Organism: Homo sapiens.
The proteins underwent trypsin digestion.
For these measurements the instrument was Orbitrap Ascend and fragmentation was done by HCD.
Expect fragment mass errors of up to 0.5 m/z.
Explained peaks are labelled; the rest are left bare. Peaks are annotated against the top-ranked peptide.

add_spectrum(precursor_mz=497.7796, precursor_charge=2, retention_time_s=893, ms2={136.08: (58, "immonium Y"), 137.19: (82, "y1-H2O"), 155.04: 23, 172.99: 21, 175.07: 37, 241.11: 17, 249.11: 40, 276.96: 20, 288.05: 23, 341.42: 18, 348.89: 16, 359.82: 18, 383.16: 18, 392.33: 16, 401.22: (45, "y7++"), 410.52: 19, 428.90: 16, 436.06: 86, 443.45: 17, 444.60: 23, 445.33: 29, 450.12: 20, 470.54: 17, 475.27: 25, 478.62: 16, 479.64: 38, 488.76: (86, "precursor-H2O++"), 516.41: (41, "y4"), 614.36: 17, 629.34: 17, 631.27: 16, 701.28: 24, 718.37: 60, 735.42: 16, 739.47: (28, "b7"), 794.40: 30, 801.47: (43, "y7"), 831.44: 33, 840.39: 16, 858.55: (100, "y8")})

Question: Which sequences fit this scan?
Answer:
1. K[+8.0142]GPSTPYTK[+8.0142], 0.99

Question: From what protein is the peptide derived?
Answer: SWI/SNF complex subunit SMARCC2 (SMARCC2, Q8TAQ2), residues 318 to 326.

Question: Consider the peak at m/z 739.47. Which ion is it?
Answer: The m/z 739.47 peak is b7, meaning the first 7 residues (KGPSTPY), charge 1+.